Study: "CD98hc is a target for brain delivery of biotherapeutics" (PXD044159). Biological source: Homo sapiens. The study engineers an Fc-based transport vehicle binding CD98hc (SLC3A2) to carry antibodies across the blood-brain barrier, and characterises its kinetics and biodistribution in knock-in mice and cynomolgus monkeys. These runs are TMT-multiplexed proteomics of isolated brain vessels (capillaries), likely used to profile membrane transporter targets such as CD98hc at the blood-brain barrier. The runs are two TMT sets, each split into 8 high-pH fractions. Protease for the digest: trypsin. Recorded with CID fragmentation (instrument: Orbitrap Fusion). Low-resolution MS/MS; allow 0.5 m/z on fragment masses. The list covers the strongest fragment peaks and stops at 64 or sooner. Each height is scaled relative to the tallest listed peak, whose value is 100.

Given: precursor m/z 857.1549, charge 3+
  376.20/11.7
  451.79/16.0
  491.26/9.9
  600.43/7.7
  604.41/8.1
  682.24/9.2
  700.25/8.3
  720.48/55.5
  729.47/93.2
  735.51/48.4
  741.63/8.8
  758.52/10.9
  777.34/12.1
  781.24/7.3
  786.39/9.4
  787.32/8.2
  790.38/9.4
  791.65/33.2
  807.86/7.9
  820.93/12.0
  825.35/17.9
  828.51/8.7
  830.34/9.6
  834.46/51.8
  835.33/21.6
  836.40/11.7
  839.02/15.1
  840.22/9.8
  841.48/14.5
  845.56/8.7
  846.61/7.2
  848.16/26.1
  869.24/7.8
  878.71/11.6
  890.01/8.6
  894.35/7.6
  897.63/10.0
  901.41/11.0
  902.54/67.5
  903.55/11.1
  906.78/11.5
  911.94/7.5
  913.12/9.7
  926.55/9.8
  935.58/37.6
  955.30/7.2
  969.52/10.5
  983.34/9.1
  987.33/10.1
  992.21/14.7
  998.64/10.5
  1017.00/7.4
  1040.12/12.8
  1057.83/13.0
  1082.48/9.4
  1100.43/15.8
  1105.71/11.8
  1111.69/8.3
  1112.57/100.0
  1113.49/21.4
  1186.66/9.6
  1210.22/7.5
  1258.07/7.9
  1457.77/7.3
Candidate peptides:
1. SIEEQLGTEIK(tmt)PIPSNIDK(tmt) [secure, 99%]
PTMs: a TMT 6/10/11-plex tag on K11 and a TMT 6/10/11-plex tag on K19; Formula: C108[13C]8H195N25[15N]2O37; Calculated mass: 2568.4416 Da; Backbone bonds with an ion: 10 of 18; Protein match: Probable ATP-dependent RNA helicase DDX6 (DDX6, P26196); Precursor neutral mass: 2568.443 Da; Order not shown by the fragments: S1-Q5, T8-E9, P12-I13, P14-N16
Marked peaks: 1112.57 (y8); 729.47 (b11++); 902.54 (y6); 720.48 (b11-H2O++); 834.46 (b13++); 735.51 (y9++); 935.58 (y13++); 791.65 (y10++); 1113.49 (y8 13C); 451.79 (y6++); 1100.43 (b10); 992.21 (y14++); 1040.12 (b17++); 376.20 (y1); 906.78 (y12++); 903.55 (y6 13C); 987.33 (b9); 491.26 (y2); 926.55 (b15++ or y13-H2O++); 830.34 (a8); 1082.48 (b10-H2O); 682.24 (b6-H2O); 1111.69 (y16-H2O++); 700.25 (b6); 604.41 (y3); 1457.77 (b11)